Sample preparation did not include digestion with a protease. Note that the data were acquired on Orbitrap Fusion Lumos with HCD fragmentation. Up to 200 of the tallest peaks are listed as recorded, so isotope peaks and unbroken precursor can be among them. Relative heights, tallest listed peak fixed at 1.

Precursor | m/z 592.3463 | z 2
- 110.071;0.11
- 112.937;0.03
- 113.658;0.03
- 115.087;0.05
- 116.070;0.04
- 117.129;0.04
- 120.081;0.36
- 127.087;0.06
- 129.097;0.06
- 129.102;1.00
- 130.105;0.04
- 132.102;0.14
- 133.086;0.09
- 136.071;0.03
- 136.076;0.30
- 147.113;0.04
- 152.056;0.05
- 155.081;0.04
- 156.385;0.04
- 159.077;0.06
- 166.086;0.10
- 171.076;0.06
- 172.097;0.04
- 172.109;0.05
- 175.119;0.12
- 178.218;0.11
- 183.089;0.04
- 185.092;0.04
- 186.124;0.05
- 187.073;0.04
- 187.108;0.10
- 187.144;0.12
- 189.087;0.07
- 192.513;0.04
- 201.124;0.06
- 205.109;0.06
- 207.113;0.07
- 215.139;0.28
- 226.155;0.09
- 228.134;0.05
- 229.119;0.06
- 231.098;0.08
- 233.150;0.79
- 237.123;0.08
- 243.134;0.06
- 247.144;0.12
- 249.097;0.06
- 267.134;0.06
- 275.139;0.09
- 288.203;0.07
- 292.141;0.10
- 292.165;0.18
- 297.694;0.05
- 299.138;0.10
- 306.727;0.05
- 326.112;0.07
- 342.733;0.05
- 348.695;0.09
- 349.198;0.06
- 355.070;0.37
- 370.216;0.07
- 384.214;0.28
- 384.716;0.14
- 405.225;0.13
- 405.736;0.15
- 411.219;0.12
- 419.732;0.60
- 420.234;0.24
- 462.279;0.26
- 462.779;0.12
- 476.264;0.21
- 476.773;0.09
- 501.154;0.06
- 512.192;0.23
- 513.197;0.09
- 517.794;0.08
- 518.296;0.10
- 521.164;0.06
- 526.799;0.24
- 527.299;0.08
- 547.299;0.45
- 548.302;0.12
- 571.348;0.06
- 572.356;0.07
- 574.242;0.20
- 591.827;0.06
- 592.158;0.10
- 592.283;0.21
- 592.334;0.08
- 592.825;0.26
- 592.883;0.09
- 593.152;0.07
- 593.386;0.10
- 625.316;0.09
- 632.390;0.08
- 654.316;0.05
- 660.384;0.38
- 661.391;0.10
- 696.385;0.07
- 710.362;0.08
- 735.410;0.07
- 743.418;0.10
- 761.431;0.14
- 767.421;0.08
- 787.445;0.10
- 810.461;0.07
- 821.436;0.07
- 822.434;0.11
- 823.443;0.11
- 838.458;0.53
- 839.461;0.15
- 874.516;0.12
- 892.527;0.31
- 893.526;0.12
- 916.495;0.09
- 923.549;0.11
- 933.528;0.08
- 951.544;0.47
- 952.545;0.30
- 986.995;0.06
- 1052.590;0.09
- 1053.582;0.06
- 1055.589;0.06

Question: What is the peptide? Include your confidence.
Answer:
1. KYPGHLAAITL: confident

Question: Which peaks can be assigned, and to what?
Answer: y1 132.102, y2 233.150, y9 892.527, y10 1055.589, b2 292.165, b6 696.385, b6^2 348.695, b7 767.421, b7^2 384.214, b8 838.458, b8^2 419.732, b9 951.544, b10 1052.590, b10^2 526.799, y2-H2O 215.139, y9-H2O 874.516, b2-NH3 275.139, b8-NH3 821.436, b8-NH3^2 411.219, b9-H2O 933.528, b10-H2O^2 517.794, a8 810.461, a9 923.549, int. PGH 292.141, int. PGHL 405.225, int. PGHLA 476.264, int. PGHLAA 547.299, imm. H 110.071, imm. Y 136.076, b6^2+i 349.198, b7^2+i 384.716, b8^2+i 420.234, b10-H2O^2+i 518.296, b10^2+i 527.299, int. PGHLAA+i 548.302, b8+i 839.461, y9+i 893.526, b9+i 952.545

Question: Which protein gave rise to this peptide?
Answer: Actin-related protein 5 (ACTR5, Q9H9F9), residues 229 to 239.

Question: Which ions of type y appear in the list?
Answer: y1, y2, y9 and y10.

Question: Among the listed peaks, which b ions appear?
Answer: b2, b6, b7, b8, b9 and b10.